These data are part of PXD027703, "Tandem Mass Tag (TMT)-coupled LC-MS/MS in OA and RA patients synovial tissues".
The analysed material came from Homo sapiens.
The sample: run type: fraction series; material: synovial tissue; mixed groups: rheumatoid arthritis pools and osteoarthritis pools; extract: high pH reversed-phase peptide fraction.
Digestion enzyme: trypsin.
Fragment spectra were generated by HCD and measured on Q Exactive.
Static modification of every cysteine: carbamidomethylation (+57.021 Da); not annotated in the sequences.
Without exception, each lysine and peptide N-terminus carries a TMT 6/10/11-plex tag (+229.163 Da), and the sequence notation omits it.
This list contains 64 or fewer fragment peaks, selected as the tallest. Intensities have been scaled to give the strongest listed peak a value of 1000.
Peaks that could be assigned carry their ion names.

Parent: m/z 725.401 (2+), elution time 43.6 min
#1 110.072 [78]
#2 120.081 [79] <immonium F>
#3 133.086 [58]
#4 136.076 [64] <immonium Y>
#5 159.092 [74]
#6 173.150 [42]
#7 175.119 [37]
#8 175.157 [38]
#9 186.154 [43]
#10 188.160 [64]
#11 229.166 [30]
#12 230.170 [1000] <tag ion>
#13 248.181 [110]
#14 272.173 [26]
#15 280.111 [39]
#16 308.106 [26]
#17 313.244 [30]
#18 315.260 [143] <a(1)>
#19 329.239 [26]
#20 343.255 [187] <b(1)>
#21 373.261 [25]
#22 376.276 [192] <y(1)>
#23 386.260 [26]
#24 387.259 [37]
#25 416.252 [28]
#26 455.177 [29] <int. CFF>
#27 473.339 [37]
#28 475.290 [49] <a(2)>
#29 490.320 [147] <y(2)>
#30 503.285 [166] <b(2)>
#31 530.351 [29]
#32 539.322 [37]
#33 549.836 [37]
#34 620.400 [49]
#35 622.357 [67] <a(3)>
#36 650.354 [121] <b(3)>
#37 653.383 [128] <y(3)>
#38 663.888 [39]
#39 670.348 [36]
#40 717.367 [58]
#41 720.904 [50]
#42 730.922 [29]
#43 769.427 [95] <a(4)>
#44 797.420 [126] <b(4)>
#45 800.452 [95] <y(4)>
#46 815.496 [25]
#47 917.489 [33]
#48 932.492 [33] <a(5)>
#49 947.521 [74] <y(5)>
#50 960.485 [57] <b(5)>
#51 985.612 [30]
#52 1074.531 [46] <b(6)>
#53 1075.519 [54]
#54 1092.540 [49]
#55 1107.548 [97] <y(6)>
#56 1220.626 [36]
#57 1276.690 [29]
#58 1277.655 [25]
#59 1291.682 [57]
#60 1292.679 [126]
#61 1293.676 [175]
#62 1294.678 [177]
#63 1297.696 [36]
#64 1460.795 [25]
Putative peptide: LCFFYNK (very high, 99%)
PTMs: only the fixed ones | Molecular formula: C64[13C]8H106N12[15N]2O15S | Calculated mass: 1448.7892 Da | Cleavages seen: 6 of 6 | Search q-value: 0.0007 | Measured neutral mass: 1448.787 Da | Residues the ladder does not order: none